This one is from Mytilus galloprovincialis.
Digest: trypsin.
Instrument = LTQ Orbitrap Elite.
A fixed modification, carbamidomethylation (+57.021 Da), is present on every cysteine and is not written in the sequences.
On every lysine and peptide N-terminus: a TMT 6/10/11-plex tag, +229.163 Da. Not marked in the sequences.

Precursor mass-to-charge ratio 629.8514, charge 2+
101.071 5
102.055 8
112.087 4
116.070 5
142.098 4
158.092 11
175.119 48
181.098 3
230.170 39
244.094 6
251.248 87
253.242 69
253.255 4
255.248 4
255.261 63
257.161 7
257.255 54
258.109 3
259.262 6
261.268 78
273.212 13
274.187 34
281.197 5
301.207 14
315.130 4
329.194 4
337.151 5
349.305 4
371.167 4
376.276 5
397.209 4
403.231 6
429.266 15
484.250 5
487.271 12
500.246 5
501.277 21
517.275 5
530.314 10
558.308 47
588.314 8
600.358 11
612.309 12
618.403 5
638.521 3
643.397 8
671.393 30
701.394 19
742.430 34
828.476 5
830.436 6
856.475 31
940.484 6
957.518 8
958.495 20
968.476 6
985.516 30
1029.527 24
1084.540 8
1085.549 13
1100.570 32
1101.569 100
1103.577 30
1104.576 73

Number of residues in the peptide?
Number of residues: 9.

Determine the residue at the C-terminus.
Residue: arginine (R).

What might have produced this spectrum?
AQEIANEVR [secure]

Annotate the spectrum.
{"101.071": "immonium Q", "102.055": "immonium E", "112.087": "immonium R-NH3", "158.092": "y1-NH3", "175.119": "y1", "230.170": "intact tag", "257.161": "y2-NH3", "273.212": "a1", "274.187": "y2", "301.207": "b1", "315.130": "ANE internal", "403.231": "y3", "429.266": "b2", "500.246": "y4-NH3", "517.275": "y4", "530.314": "a3", "558.308": "b3", "588.314": "y5", "643.397": "a4", "671.393": "b4", "701.394": "y6", "742.430": "b5", "828.476": "a6", "830.436": "y7", "856.475": "b6", "940.484": "y8-H2O", "957.518": "a7", "958.495": "y8", "985.516": "b7"}

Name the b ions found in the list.
b1, b2, b3, b4, b5, b6 and b7.

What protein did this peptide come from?
Dynein heavy chain, axonemal (MGAL_10B021049, A0A8B6GFB5), residues 917 to 925.

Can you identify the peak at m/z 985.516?
It is b7 at m/z 985.516: the first 7 residues (AQEIANE), charge 1+.